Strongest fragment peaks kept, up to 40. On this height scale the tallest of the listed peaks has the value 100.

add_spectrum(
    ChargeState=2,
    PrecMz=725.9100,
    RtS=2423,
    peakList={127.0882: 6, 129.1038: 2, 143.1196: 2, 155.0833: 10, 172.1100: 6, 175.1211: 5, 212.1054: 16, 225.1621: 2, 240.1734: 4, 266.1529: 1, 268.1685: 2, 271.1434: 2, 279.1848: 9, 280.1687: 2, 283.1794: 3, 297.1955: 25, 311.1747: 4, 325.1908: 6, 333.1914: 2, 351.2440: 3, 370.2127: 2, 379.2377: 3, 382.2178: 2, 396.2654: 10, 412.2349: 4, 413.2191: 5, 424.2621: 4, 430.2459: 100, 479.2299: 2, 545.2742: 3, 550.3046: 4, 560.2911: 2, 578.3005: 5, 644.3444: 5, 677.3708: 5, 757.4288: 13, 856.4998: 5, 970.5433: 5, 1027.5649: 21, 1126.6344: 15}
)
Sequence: GPGIVGNVLVDPSAR 99%
Modified residues: none | Share of listed intensity explained: 85% | Cleavages seen: 12 of 14 | Organism: Homo sapiens | Measured neutral mass: 1449.805 Da
Explained peaks:
y4	430.2459
a4	297.1955
y10	1027.5649
b3	212.1054
y11	1126.6344
y7	757.4288
b2	155.0833
a5	396.2654
b4	325.1908
a2	127.0882
y1	175.1211
y9	970.5433
b7-NH3	578.3005
b8-NH3	677.3708
y8	856.4998
y4-NH3	413.2191
y6	644.3444
b5	424.2621
y4-H2O	412.2349
y5	545.2742
PGI internal	268.1685
y7-H2O++	370.2127
y3	333.1914
VGN internal	271.1434

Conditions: This sample is of Homo sapiens origin. The experiment used HCD for fragmentation.